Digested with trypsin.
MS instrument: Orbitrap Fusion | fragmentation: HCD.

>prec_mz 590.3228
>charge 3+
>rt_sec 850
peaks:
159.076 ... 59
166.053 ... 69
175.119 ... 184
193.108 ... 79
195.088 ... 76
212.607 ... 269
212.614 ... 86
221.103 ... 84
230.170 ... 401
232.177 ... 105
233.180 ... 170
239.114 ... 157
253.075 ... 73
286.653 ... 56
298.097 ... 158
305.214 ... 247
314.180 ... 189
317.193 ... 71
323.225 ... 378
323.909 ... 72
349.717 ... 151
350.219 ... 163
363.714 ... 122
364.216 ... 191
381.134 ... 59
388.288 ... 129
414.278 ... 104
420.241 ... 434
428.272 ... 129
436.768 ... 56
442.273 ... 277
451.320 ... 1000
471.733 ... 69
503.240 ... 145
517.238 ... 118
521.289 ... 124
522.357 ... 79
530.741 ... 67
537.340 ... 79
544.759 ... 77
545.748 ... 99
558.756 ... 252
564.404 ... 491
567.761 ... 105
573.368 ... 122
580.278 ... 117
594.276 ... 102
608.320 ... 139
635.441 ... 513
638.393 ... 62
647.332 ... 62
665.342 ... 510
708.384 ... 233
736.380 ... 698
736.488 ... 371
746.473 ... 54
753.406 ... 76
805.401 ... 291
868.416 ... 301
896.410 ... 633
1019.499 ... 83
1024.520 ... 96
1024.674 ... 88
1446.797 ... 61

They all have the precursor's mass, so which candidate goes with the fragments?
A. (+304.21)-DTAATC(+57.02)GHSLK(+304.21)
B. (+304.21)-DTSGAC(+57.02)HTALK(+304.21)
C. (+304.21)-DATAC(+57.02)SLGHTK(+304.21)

B fits best.

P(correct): 99%
Labelled peaks:
HT-H2O internal: 221.103
HT internal: 239.114
C(+57.02)H internal: 298.097
whole tag: 305.214
b1: 420.241
y5-H2O^2: 428.272
y1: 451.320
b7^2: 517.238
b2: 521.289
b8-H2O^2: 558.756
y2: 564.404
b8^2: 567.761
b9-H2O^2: 594.276
b3: 608.320
y3: 635.441
b4-H2O: 647.332
b4: 665.342
a5: 708.384
b5: 736.380
y4: 736.488
a6: 868.416
b6: 896.410